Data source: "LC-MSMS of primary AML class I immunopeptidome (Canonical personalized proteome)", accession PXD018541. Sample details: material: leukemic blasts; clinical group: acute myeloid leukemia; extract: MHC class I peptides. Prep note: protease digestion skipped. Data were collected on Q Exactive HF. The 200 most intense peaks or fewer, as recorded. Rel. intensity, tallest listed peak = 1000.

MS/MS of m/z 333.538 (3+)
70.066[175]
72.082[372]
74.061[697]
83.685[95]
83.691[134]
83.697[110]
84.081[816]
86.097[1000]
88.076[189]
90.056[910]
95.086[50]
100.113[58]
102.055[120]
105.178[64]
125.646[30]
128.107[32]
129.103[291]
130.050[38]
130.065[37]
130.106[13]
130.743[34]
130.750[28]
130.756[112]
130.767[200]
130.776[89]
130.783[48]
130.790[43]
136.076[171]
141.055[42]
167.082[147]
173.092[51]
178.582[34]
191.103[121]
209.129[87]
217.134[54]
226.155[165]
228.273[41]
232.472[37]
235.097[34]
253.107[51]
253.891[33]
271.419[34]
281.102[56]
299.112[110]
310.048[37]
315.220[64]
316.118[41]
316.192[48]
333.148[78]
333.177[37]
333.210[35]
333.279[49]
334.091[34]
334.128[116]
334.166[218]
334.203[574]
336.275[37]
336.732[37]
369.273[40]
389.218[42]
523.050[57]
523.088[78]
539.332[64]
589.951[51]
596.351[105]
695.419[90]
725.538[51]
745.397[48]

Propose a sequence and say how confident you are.
KPKNQVITA (confidence 95%)

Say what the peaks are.
90.056,y1
191.103,y2
226.155,b2
596.351,b5
695.419,b6
173.092,y2-H2O
209.129,b2-NH3
70.066,Imm-P
72.082,Imm-V
74.061,Imm-T
84.081,Imm-K-NH3
86.097,Imm-L/I

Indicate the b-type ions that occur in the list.
b2, b5 and b6.

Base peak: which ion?
The signal at m/z 86.097 is annotated Imm-L/I: the immonium ion of leucine or isoleucine.